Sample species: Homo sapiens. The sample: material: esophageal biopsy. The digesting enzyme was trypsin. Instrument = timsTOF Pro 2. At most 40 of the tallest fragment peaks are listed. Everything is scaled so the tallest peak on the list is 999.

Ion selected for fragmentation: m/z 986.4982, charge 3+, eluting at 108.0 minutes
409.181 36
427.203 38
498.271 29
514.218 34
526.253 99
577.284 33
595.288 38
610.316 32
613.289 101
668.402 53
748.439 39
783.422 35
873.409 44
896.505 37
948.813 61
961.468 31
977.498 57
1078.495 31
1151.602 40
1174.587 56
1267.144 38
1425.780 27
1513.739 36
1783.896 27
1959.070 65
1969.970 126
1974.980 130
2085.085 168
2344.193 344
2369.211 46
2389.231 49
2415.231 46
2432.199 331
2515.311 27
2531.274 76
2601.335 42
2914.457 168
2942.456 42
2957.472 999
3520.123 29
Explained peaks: 2957.472 (p); 2432.199 (y22); 2085.085 (y19); 1969.970 (y18-H2O); 613.289 (b8); 526.253 (b7); 2531.274 (y23); 2415.231 (y22-NH3); 873.409 (b10); 748.439 (y6); 595.288 (b8-H2O); 409.181 (b6-H2O)
Leading candidate: GGPGSAVSPYPTFNPSSDVAALHK(carb)AIM(ox)VK (prob. 30%)
Observed mass: 2956.473 Da